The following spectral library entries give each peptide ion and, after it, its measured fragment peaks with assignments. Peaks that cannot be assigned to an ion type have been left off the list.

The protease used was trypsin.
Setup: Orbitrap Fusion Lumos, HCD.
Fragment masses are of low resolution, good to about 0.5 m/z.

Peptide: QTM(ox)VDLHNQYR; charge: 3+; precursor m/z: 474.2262
```
m/z 175.18 (7) = y1,
m/z 212.20 (6) = b2-H2O,
m/z 316.17 (9) = y7^3,
m/z 338.22 (7) = y2,
m/z 359.39 (49) = y5^2,
m/z 398.30 (13) = y9^3,
m/z 415.52 (100) = y6^2,
m/z 466.35 (13) = y3,
m/z 468.56 (64) = precursor-H2O^3,
m/z 523.04 (34) = y8^2,
m/z 573.31 (16) = b5-H2O,
m/z 574.32 (6) = b5-H2O M+1,
m/z 580.32 (49) = y4,
m/z 581.34 (16) = y4 M+1,
m/z 596.25 (8) = y9^2,
m/z 686.37 (6) = b6-H2O,
m/z 717.40 (13) = y5,
m/z 718.45 (6) = y5 M+1,
m/z 830.53 (6) = y6,
m/z 945.53 (6) = y7
```
Confidence: near certain